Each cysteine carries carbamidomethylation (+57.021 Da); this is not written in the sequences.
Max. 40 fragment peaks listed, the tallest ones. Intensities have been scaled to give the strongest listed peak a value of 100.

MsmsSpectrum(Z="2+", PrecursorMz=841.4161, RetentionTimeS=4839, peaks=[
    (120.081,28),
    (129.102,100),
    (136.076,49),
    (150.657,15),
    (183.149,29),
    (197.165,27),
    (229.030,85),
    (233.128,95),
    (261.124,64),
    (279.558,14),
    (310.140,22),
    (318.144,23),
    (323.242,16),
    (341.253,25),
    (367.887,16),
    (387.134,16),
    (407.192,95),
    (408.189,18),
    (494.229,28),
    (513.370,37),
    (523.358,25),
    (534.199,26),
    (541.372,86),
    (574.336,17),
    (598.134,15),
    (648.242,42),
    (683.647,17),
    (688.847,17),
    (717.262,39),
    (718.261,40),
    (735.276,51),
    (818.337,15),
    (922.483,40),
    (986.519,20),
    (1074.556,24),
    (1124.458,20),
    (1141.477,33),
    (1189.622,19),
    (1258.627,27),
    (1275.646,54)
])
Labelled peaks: [(310.140, "y3+ +YGA"), (407.192, "y4+ +P"), (494.229, "y5+ +S"), (1141.477, "y10+"), (341.253, "b3+ +KIV"), (541.372, "b5+ +SL"), (1074.556, "b9+"), (1275.646, "b11+ +NS"), (323.242, "b3-H2O+"), (523.358, "b5-H2O+"), (1258.627, "b11-NH3+"), (318.144, "int PYG"), (387.134, "int PEC"), (534.199, "int PECF"), (648.242, "int PECFN"), (735.276, "int PECFNS"), (120.081, "immonium F"), (136.076, "immonium Y")]
Peptide call: KIVSLPECFNSPYGA
Confidence: 90%
Formula: C76H116N18O23S
Error: -0.3 ppm
Source protein: Omega-amidase NIT2 (NIT2, Q9NQR4)
Residues: 37-51
Order taken from the database: K1-V3, S4-L5, P6-F9, Y13-A15

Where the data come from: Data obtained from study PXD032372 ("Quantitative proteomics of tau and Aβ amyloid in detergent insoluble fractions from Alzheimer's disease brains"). The specimen is from Homo sapiens. The sample: material: frontal cortex; clinical group: Alzheimer's disease. The proteins underwent Lys-N digestion. Instrument: Orbitrap Eclipse; fragmentation: HCD.